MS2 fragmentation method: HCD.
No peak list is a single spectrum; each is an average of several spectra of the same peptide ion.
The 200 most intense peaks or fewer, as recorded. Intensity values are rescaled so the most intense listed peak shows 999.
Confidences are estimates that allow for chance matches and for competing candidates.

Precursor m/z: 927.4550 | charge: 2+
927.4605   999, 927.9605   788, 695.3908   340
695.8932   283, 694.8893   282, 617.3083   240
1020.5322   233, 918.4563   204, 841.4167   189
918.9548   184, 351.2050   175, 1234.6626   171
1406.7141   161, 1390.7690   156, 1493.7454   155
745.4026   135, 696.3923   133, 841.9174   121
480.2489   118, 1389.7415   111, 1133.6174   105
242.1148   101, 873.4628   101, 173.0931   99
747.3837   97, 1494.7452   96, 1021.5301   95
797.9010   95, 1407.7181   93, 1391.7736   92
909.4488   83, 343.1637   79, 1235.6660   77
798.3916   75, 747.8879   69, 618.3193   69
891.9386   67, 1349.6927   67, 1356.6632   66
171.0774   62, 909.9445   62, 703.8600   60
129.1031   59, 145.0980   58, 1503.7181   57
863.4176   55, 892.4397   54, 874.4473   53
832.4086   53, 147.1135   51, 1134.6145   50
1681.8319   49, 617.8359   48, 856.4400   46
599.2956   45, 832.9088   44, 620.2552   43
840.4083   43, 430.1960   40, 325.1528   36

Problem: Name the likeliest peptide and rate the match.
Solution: ATSTSGDTLFQKHEGFK
Estimated probability: 0.99

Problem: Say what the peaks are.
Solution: 147.1135 is y1+ | 351.2050 is y3+ | 480.2489 is y4+ | 617.3083 is y5+ | 745.4026 is y6+ | 873.4628 is y7+ | 1020.5322 is y8+ | 1133.6174 is y9+ | 1234.6626 is y10+ | 617.8359 is y10++ | 1349.6927 is y11+ | 1406.7141 is y12+ | 703.8600 is y12++ | 1493.7454 is y13+ | 747.3837 is y13++ | 797.9010 is y14++ | 1681.8319 is y15+ | 841.4167 is y15++ | 891.9386 is y16++ | 173.0931 is b2+ | 620.2552 is b7+ | 1503.7181 is b14+ | 129.1031 is y1-H2O+ | 599.2956 is y5-H2O+ | 856.4400 is y7-NH3+ | 832.4086 is y15-H2O++ | 242.1148 is b3-H2O+ | 343.1637 is b4-H2O+ | 430.1960 is b5-H2O+ | 1356.6632 is b13-H2O+ | 145.0980 is a2+ | 918.4563 is precursor-H2O++ | 927.4605 is precursor++ | 618.3193 is y5+ isotope | 747.8879 is y13++ isotope | 798.3916 is y14++ isotope | 832.9088 is y15-H2O++ isotope | 841.9174 is y15++ isotope | 892.4397 is y16++ isotope | 918.9548 is precursor-H2O++ isotope | 927.9605 is precursor++ isotope | 1021.5301 is y8+ isotope | 1134.6145 is y9+ isotope | 1235.6660 is y10+ isotope | 1407.7181 is y12+ isotope | 1494.7452 is y13+ isotope

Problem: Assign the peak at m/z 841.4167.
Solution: m/z 841.4167 is labelled y15++, which refers to the last 15 residues (STSGDTLFQKHEGFK), charge 2+.

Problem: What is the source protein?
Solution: Long-chain fatty acid transport protein (fadL, P10384), residues 331 to 347.

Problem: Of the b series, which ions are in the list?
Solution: b2, b7 and b14.

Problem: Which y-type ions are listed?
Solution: y1, y3, y4, y5, y6, y7, y8, y9, y10, y11, y12, y13, y14, y15 and y16.